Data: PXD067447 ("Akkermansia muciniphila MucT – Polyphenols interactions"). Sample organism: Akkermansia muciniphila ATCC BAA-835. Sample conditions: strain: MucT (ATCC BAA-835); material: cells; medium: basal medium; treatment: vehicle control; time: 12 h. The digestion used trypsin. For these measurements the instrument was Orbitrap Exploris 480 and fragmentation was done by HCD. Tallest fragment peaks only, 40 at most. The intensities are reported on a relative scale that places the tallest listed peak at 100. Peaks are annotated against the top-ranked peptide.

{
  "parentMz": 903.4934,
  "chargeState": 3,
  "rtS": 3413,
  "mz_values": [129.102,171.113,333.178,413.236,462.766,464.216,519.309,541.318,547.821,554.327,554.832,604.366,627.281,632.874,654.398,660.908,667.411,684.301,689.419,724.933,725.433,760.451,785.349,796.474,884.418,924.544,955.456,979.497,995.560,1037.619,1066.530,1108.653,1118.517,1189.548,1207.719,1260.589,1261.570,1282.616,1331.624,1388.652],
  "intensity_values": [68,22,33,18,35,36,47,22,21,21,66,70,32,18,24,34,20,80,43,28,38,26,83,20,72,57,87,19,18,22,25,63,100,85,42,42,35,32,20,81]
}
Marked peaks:
mz,ion
129.102,y1-H2O
333.178,y3
462.766,b10^2
464.216,y4
519.309,b11^2
541.318,b5
554.832,b12^2
604.366,b13^2
627.281,y5
654.398,b6
660.908,b14^2
684.301,y6
689.419,b15^2
724.933,b16^2
725.433,b7
760.451,b17^2
785.349,y7
884.418,y8
924.544,b10
955.456,y9
1037.619,b11
1108.653,b12
1118.517,y10
1189.548,y11
1207.719,b13
1260.589,y12
1331.624,y13
1388.652,y14
First choice: KMPAIIAGAAIAVLGAAAYAVTGYMGEK
Posterior probability: 0.98
Mods: none; Formula: C123H202N30O34S2; Calculated monoisotopic mass: 2707.4441 Da; Cleavages seen: 19 of 27; Species: Akkermansia muciniphila
Likely also present: IGIEITDSPYVVTNMR, 2+, precursor 904.47. Ions: b2 171.113, b4 413.236, y8 979.497, y9 1066.530, y11 1282.616